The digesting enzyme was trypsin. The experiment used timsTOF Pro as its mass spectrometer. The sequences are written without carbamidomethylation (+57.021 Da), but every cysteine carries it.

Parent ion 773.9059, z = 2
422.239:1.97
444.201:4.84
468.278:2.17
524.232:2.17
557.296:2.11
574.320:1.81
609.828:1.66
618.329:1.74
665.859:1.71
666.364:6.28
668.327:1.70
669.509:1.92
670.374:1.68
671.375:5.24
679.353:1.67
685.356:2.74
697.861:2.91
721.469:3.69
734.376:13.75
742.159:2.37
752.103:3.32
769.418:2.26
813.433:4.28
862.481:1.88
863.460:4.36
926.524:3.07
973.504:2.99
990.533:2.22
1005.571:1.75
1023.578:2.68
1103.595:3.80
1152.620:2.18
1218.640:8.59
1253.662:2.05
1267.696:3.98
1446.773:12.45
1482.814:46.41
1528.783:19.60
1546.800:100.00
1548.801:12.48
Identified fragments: 524.232 [y4] | 734.376 [y6 +PL] | 862.481 [y7 +K] | 990.533 [y8 +Q] | 1103.595 [y9 +L] | 1218.640 [y10 +D] | 609.828 [y10^2] | 666.364 [y11^2 +L] | 444.201 [b4] | 557.296 [b5 +L] | 685.356 [b6 +Q] | 813.433 [b7 +K] | 1023.578 [b9 +PL] | 1152.620 [b10 +E] | 1253.662 [b11 +T] | 670.374 [y6-CH4SO] | 926.524 [y8-CH4SO] | 973.504 [y8-NH3] | 668.327 [b6-NH3] | 1005.571 [b9-H2O] | 618.329 [b11-H2O^2] | 468.278 [internal-KPLE]
Potential peptides: {"TNLDLQKPLETM(ox)K": "secure"}
Modifications: oxidation on M12 | Chemical formula: C66H115N17O23S | Theoretical neutral mass: 1545.8072 Da | Precursor error: -6.5 ppm | Cleavages seen: 9 of 12 | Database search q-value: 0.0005 | Neutral mass: 1545.797 Da | Residues whose order the peaks leave open: T1-N2, P8-L9, M12-K13